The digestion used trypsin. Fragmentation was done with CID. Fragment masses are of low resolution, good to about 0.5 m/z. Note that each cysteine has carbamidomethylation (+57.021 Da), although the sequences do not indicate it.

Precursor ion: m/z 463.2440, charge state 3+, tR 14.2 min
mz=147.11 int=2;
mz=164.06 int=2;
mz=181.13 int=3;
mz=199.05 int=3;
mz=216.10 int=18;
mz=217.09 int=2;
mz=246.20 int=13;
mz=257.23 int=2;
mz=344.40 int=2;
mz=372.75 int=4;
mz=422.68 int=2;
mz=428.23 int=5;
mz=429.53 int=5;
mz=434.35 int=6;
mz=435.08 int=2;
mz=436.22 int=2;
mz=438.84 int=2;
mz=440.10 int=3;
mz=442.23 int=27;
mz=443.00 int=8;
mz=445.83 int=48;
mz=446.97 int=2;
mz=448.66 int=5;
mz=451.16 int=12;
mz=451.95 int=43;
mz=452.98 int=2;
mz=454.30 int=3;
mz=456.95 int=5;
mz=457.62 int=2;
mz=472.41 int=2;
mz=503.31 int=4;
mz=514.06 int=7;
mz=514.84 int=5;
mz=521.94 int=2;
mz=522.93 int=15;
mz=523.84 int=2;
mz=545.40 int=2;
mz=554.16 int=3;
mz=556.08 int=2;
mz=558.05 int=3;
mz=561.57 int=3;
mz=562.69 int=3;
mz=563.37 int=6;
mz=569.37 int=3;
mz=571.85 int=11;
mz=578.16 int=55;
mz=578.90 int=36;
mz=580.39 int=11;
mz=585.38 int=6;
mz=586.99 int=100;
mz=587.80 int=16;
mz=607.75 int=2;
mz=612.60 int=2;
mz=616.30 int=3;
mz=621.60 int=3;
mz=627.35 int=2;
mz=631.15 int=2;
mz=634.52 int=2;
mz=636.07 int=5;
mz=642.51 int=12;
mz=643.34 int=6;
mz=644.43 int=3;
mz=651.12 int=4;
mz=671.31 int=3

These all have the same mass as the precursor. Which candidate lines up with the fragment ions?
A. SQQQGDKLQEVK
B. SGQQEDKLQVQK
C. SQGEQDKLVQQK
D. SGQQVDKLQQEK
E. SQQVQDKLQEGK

Choose A, SQQQGDKLQEVK. For the b and y ions, the match counts are 15 for A, 5 for B, 7 for C, 5 for D and 8 for E.

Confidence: 99%
Fragment matches: [(216.10, "b2+"), (246.20, "y2+"), (372.75, "y6++"), (503.31, "y4+"), (522.93, "y9++"), (571.85, "b10++"), (586.99, "y10++"), (616.30, "y5+")]